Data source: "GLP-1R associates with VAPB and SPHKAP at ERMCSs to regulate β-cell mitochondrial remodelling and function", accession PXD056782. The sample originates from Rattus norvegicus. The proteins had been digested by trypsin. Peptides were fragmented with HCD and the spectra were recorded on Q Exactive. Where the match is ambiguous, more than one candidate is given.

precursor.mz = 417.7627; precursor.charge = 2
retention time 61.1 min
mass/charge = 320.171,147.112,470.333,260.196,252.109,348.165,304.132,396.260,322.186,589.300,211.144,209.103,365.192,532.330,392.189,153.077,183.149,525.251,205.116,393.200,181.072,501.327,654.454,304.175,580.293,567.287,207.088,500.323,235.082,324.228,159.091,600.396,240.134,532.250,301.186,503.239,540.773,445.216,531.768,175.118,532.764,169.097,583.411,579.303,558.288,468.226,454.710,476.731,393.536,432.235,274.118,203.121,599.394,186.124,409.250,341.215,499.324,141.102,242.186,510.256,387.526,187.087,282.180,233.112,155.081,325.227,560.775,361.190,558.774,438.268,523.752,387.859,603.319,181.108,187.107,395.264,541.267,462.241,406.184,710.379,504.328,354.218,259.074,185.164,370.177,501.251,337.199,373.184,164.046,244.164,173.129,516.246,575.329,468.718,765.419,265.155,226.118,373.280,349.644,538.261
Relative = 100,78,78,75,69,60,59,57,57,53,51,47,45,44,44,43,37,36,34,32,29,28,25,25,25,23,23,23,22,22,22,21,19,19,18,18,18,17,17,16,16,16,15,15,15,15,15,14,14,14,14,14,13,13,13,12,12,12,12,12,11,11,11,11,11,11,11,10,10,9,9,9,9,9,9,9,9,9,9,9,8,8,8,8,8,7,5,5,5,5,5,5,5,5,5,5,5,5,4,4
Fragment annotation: 147.112 -> y1, 260.196 -> y2, 373.280 -> y3, 470.333 -> y4, 583.411 -> y5, 654.454 -> y6, 181.072 -> b1, 252.109 -> b2, 365.192 -> b3, 462.241 -> b4, 575.329 -> b5, 242.186 -> y2-H2O, 153.077 -> a1, 337.199 -> a3, 409.250 -> precursor-NH3²⁺, 282.180 -> int AIP, 324.228 -> int IPI, 395.264 -> int AIPI
Suggested sequence: (carb)-HAIPIIK
Confidence: 0.85
Modifications: carbamylation on the N-terminus
Theoretical neutral mass: 833.5123 Da
Neutral mass: 833.511 Da
Stretches of unproven order: none